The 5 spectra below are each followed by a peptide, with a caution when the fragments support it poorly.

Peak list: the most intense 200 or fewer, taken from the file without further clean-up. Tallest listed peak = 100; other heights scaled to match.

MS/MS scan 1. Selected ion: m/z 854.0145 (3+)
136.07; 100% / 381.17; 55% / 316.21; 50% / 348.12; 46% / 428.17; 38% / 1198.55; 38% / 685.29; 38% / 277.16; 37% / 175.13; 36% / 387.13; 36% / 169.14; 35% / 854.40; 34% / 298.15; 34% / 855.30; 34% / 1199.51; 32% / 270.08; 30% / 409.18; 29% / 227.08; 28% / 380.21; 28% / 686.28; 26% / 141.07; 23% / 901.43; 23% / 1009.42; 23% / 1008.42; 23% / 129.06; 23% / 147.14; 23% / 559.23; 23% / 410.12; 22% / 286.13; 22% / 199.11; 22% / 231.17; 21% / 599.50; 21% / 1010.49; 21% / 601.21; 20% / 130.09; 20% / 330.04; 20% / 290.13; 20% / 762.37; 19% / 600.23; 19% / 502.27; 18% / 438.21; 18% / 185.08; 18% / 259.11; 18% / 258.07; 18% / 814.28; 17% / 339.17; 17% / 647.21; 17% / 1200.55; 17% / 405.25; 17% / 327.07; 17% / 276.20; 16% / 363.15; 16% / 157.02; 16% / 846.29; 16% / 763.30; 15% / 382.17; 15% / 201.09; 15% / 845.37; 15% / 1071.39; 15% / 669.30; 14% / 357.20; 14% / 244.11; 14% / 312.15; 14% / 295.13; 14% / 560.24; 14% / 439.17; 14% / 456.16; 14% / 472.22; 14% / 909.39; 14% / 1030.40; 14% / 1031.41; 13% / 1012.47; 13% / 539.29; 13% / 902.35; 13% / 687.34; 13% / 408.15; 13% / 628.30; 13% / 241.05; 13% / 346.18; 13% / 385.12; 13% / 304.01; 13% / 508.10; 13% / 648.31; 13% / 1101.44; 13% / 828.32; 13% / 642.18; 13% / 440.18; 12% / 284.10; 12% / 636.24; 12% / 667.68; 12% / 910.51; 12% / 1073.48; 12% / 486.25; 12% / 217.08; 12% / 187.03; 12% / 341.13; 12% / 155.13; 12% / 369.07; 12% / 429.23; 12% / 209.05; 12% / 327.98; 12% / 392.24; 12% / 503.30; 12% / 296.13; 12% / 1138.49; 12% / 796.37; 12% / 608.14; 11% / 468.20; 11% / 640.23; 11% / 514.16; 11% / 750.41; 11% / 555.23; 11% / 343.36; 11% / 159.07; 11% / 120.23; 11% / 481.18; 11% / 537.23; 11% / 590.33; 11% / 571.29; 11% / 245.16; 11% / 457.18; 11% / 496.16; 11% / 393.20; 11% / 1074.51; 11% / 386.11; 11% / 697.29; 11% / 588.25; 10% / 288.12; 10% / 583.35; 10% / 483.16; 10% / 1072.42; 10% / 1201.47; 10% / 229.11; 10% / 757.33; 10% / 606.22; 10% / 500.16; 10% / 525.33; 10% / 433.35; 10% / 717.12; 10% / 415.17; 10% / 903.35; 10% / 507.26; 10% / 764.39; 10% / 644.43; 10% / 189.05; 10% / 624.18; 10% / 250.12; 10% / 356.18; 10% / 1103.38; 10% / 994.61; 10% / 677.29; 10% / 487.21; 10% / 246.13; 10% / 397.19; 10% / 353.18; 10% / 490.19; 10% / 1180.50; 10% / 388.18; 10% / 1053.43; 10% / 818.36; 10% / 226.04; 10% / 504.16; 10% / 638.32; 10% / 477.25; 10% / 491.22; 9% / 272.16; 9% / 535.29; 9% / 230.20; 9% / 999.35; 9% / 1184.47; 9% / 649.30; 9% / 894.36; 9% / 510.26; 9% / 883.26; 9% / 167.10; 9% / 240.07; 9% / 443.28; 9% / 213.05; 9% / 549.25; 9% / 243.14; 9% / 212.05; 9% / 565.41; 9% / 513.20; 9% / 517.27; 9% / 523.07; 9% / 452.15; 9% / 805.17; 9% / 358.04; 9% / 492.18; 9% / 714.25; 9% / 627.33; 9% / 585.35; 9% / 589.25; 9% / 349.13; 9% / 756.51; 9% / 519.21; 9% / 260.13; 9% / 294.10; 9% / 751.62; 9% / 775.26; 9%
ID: SSEEGPGDSVFTAPAESEGS(ph)GPEEK
Est. probability: 98%
Annotation: 147.14 y1; 175.13 b2; 276.20 y2; 405.25 y3; 490.19 b5; 502.27 y4; 559.23 y5; 628.30 y6-H3PO4; 685.29 y7-H3PO4; 846.29 b9; 901.43 y9-H3PO4 or y17^2+; 999.35 y9; 1101.44 y11-H3PO4; 1198.55 b24-H2O^2+ or y12-H3PO4

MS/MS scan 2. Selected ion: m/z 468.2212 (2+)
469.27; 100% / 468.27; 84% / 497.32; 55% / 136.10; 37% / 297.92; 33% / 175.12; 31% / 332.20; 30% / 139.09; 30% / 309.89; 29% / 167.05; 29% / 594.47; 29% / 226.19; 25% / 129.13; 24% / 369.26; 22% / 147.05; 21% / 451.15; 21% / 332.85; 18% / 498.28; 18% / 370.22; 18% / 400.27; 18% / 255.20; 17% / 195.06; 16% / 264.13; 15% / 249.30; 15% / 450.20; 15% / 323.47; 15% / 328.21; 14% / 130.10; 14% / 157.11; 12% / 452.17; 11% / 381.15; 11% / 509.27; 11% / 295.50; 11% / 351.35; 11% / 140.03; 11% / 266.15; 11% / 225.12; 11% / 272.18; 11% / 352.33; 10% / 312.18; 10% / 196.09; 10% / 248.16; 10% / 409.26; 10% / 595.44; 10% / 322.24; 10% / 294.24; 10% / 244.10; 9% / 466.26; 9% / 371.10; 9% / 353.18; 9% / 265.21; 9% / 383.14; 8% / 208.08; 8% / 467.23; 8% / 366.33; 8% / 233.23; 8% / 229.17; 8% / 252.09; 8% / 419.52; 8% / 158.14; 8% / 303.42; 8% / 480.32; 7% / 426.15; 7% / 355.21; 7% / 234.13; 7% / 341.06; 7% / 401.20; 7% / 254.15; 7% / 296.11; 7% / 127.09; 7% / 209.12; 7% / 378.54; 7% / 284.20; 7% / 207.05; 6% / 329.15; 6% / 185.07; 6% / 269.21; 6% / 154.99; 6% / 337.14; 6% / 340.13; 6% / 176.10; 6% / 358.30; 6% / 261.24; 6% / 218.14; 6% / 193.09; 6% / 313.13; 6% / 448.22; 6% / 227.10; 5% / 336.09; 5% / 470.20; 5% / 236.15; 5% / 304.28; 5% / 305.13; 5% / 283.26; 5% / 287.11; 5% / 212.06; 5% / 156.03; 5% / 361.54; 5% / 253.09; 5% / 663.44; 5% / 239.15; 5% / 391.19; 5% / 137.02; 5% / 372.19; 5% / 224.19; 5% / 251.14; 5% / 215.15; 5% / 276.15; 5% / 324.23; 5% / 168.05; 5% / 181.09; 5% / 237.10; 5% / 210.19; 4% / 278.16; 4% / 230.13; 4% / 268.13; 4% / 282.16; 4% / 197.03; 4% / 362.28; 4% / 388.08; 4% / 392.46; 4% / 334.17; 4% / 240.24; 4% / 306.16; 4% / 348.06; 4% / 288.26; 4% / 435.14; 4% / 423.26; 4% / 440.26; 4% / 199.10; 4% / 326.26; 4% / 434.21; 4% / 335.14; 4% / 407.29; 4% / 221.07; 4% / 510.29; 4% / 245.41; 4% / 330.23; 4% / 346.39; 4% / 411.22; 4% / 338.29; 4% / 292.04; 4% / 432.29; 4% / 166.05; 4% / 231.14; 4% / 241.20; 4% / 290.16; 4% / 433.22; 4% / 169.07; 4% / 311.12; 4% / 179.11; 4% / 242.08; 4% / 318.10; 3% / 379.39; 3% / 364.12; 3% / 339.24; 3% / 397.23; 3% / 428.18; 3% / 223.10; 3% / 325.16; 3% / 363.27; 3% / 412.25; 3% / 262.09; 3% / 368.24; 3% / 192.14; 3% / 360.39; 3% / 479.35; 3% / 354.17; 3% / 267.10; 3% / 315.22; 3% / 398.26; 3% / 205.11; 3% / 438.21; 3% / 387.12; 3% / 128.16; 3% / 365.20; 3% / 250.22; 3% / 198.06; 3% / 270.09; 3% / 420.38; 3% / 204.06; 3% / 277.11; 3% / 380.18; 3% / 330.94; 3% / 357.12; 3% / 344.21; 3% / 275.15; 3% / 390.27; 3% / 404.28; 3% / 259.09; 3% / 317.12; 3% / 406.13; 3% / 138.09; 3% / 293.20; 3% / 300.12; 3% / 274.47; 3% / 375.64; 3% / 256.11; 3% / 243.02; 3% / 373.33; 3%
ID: SSS(ph)PPPRK
Est. probability: 98%
Annotation: 129.13 y1-H2O; 147.05 a2 or y1; 157.11 b2-H2O; 175.12 b2; 244.10 b3-H3PO4; 297.92 y5^2+; 400.27 y3; 438.21 b5-H3PO4; 497.32 y4; 498.28 y4 M+1; 594.47 y5; 595.44 y5 M+1; 663.44 y6-H3PO4

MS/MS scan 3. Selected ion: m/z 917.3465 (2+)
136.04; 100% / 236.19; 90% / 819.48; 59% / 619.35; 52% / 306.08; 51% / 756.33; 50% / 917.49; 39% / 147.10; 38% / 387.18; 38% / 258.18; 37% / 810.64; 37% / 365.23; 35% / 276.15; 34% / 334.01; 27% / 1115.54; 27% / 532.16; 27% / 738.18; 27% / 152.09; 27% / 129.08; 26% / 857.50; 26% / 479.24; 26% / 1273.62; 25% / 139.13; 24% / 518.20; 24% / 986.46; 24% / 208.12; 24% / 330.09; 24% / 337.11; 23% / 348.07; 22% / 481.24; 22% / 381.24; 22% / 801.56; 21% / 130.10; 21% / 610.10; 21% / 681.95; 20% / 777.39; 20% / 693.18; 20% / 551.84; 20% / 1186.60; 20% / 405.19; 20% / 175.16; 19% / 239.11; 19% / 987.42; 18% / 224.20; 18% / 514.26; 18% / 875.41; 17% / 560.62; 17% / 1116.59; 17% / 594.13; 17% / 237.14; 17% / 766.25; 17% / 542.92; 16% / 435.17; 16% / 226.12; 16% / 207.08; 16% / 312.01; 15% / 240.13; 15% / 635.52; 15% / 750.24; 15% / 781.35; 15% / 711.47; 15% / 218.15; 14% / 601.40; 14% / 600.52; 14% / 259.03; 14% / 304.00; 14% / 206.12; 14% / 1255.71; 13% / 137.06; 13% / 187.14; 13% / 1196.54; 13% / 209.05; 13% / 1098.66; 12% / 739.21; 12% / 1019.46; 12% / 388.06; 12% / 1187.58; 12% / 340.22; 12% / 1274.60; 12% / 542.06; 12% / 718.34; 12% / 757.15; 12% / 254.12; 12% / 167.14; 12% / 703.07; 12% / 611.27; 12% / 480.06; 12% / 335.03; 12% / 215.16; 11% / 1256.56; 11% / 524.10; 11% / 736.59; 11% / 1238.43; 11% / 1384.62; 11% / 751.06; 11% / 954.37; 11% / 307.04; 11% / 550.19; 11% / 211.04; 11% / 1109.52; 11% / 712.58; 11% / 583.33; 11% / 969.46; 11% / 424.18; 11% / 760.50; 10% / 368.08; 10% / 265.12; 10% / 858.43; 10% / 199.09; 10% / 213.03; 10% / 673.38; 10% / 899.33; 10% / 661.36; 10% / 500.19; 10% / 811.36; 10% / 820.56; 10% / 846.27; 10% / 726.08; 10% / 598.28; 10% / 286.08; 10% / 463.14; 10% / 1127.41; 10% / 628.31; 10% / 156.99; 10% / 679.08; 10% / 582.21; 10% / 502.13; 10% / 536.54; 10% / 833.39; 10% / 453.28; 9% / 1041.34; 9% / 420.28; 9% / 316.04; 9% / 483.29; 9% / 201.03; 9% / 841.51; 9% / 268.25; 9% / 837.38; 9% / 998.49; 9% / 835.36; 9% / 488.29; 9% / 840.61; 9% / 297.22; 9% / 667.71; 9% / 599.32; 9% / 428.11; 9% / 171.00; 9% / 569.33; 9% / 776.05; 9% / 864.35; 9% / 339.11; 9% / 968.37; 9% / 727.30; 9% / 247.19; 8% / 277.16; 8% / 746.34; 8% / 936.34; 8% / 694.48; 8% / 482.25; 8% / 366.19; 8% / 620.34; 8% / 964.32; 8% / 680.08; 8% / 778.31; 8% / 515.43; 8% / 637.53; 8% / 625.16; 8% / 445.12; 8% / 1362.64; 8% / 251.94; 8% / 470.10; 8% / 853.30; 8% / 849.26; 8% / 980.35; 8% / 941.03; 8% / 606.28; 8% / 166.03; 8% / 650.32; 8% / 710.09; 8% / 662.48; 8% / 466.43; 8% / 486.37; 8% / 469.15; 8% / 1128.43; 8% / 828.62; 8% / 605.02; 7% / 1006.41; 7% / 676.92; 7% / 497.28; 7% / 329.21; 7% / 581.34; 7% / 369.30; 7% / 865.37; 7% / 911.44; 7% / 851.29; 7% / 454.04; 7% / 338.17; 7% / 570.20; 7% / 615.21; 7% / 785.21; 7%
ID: S(ph)PS(ph)ESAEETHTLEEK
Est. probability: 55%
Lower-ranked matches: S(ph)PSES(ph)AEETHTLEEK, probability 40%
Annotation, assuming the first: 129.08 y1-H2O; 147.10 y1; 167.14 b2-H3PO4; 258.18 y2-H2O; 265.12 b2; 276.15 y2; 334.01 b3-H3PO4; 387.18 y3-H2O; 388.06 y3-H2O M+1; 405.19 y3; 463.14 b4-H3PO4; 518.20 y4; 550.19 b5-H3PO4; 619.35 y5; 620.34 y5 M+1; 637.53 y11^2+; 750.24 b7-H3PO4; 756.33 y6; 757.15 y6 M+1; 857.50 y7; 858.43 y7 M+1; 969.46 y8-NH3; 980.35 b9-H3PO4; 986.46 y8; 987.42 y8 M+1; 1115.54 y9; 1116.59 y9 M+1; 1186.60 y10; 1187.58 y10 M+1; 1273.62 y11; 1274.60 y11 M+1; 1384.62 y12-H2O

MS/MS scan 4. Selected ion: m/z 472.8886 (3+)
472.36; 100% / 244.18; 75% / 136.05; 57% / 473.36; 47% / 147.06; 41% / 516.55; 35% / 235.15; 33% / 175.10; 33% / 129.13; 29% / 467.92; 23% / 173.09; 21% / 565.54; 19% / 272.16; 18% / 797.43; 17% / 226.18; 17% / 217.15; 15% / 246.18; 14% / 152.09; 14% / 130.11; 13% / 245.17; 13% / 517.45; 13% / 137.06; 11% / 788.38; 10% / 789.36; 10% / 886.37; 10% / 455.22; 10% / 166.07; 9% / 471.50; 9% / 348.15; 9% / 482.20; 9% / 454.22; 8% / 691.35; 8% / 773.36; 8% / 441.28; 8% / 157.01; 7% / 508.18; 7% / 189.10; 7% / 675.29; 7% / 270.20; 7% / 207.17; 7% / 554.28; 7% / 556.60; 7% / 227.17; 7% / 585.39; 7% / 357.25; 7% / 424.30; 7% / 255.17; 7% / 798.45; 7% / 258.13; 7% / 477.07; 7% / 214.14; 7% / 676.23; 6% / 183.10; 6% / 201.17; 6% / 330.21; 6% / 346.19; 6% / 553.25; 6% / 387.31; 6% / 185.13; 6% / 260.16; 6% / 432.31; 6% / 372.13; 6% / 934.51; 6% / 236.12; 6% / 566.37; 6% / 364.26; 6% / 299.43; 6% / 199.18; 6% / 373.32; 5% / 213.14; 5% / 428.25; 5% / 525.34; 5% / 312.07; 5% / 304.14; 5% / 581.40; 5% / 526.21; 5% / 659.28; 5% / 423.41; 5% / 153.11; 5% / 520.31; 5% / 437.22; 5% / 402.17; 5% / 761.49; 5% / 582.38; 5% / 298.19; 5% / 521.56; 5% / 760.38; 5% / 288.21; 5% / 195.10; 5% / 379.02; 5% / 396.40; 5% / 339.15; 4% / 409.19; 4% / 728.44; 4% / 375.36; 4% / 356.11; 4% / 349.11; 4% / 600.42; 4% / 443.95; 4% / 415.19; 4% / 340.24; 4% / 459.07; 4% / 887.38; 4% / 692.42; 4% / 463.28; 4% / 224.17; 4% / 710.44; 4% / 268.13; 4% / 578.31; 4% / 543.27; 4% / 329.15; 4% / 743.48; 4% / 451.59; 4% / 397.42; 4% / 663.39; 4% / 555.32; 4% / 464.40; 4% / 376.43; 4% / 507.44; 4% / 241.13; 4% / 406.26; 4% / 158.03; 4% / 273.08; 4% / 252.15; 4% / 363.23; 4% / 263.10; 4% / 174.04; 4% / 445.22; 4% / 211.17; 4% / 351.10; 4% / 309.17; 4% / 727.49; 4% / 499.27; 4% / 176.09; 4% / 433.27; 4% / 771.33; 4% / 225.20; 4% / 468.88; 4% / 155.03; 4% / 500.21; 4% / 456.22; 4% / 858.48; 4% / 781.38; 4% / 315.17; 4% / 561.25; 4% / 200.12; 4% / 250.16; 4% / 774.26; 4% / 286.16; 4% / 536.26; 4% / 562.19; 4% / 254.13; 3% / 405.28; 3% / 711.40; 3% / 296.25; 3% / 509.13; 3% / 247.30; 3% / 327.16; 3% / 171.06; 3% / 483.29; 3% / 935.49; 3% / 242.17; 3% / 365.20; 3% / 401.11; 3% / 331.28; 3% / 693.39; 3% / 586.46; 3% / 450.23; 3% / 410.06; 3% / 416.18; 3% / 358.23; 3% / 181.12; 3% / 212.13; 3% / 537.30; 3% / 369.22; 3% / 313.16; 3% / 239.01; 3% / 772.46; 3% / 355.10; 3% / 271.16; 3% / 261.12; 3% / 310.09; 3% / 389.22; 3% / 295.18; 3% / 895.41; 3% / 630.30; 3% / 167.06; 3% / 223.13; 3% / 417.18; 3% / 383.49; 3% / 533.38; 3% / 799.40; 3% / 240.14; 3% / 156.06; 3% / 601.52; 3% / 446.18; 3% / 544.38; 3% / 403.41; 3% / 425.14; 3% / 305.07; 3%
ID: SSLPHS(ph)QENLPK
Est. probability: 80%
Lower-ranked matches: SS(ph)LPHSQENLPK, probability 10%; S(ph)SLPHSQENLPK, probability 10%
Annotation, assuming the first: 129.13 y1-H2O; 147.06 y1 or a2; 157.01 b2-H2O; 175.10 b2; 226.18 y2-H2O; 244.18 y2; 270.20 b3-H2O; 288.21 b3; 357.25 y3; 467.92 y8-H3PO4^2+; 516.55 y8^2+ or y9-H3PO4^2+; 565.54 y9^2+; 728.44 y6; 797.43 y7-H3PO4; 798.45 y7-H3PO4 M+1; 895.41 y7

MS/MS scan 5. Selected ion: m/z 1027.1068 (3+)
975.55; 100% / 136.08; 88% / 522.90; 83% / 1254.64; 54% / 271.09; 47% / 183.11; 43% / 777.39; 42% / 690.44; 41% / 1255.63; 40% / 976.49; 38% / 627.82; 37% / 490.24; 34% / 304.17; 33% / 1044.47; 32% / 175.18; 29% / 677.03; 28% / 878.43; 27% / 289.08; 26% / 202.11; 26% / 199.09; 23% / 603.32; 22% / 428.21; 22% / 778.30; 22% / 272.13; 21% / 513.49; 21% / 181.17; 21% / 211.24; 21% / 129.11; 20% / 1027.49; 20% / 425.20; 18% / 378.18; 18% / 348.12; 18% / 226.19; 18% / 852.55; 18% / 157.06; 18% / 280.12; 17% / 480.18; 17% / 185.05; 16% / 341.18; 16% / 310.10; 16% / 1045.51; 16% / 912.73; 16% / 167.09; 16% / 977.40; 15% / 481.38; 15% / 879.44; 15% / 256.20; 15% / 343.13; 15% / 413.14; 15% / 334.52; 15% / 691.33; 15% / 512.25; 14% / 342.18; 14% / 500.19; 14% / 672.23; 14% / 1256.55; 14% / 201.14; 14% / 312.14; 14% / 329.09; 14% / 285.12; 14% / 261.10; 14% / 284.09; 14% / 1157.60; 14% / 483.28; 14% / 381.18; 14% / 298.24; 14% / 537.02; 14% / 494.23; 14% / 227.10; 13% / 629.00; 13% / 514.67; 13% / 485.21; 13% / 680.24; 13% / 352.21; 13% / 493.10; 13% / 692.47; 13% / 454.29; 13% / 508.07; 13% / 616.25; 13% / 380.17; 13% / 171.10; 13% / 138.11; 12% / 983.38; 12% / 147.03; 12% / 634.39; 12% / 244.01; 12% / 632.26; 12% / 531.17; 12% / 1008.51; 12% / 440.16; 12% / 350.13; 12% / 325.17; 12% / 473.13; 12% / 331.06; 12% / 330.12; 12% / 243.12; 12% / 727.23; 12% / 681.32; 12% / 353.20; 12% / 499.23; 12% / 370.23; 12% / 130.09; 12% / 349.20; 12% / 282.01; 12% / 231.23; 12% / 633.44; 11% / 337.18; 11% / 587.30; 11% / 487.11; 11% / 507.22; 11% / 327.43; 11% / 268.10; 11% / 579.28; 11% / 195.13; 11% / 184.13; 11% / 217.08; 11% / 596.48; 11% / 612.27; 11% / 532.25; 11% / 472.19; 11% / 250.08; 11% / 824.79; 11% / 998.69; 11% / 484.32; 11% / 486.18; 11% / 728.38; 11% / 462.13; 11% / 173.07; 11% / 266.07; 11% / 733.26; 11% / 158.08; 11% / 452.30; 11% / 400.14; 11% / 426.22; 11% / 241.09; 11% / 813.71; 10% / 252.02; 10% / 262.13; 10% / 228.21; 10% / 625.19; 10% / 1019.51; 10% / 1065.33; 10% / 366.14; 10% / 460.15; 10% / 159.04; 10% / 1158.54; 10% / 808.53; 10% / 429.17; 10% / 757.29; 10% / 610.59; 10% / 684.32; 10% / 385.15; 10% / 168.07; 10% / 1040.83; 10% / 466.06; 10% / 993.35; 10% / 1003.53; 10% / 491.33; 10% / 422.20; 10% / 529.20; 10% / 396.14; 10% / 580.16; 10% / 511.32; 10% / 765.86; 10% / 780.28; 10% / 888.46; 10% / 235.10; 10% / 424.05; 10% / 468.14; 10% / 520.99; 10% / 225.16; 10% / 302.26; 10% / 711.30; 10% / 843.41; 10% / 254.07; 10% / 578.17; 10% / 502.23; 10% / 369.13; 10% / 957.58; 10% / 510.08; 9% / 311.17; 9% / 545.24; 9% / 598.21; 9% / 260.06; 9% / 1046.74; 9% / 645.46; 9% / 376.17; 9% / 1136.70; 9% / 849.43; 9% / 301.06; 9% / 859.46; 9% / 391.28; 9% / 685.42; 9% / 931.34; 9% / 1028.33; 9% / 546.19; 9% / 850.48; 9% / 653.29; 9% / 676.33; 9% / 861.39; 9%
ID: SNSVDTGPSSSLST(ph)PTEPLS(ph)PTSSLGEER
Est. probability: 20%
Lower-ranked matches: SNSVDTGPS(ph)SSLSTPTEPLS(ph)PTSSLGEER, probability 20%; SNSVDTGPSSS(ph)LSTPTEPLS(ph)PTSSLGEER, probability 15%; SNSVDTGPSS(ph)SLSTPTEPLS(ph)PTSSLGEER, probability 15%
Annotation, assuming the first: 175.18 y1; 202.11 b2; 261.10 a3; 271.09 b3-H2O; 289.08 b3; 304.17 y2; 370.23 b4-H2O; 485.21 b5-H2O; 490.24 y4; 491.33 y4 M+1; 522.90 y10-H3PO4^2+; 603.32 y5; 627.82 y12-H3PO4^2+; 690.44 y6; 691.33 y6 M+1; 777.39 y7; 778.30 y7 M+1; 878.43 y8; 879.44 y8 M+1; 975.55 y9; 976.49 y9 M+1; 1019.51 b11; 1044.47 y10-H3PO4; 1045.51 y10-H3PO4 M+1; 1157.60 y11-H3PO4; 1158.54 y11-H3PO4 M+1; 1254.64 y12-H3PO4

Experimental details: The sample material stems from Mus musculus. Measured on Orbitrap Fusion Lumos. Low-resolution MS/MS; allow 0.5 m/z on fragment masses.